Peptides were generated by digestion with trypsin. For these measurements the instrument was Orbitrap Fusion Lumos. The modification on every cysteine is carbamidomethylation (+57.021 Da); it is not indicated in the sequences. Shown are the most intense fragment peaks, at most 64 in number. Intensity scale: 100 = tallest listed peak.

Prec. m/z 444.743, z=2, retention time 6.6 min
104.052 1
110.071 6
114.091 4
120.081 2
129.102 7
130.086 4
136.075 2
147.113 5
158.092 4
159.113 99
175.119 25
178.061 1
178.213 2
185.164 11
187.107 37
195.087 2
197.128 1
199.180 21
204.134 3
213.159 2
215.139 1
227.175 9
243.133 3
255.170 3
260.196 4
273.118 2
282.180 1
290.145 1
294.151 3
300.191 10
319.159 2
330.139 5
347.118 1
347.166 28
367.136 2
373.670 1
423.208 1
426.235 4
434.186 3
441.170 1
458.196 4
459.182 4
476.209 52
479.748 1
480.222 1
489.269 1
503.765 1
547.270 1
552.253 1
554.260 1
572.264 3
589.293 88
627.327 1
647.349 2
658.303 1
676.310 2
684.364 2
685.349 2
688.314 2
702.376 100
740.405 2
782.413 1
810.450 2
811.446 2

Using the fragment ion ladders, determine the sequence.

Precursor m/z = 444.743, charge = 2+, neutral mass = 887.471 Da.

y-ion series, C-terminus onward, starting at 19.018 (water plus a proton):
y1 175.119: +156.101 = R
y2 290.145: +115.026 = D
y3 347.166: +57.021 = G
y4 476.209: +129.043 = E
y5 589.293: +113.084 = L/I
y6 702.376: +113.083 = L/I
Remainder from the last y ion to MH+: 186.10 = a gap that may be S + V (this step gives no order)

Take a proton (1.007) as the start and read the b series from the N-terminus:
b2 187.107: +186.100 = a gap that may be S + V (this step gives no order)
b3 300.191: +113.084 = L/I

Putting the steps together: [186.100 Da]LLEGDR. This is not a full sequence. I and L are not distinguished.

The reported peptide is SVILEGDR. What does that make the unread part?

186.100 = SV (calculated 186.100)
The whole peptide comes to 887.471 Da, against 887.471 measured.

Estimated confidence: confident
What each peak is:
- 175.119: y1 +R
- 290.145: y2 +D
- 347.166: y3 +G
- 476.209: y4 +E
- 589.293: y5 +L
- 702.376: y6 +I
- 187.107: b2 +SV
- 300.191: b3 +I
- 158.092: y1-NH3
- 273.118: y2-NH3
- 330.139: y3-NH3
- 458.196: y4-H2O
- 459.182: y4-NH3
- 572.264: y5-NH3
- 684.364: y6-H2O
- 685.349: y6-NH3
- 282.180: b3-H2O
- 159.113: a2
- 185.164: internal VI-CO
- 199.180: internal IL-CO
- 213.159: internal VI
- 215.139: internal LE-CO
- 227.175: internal IL
- 243.133: internal LE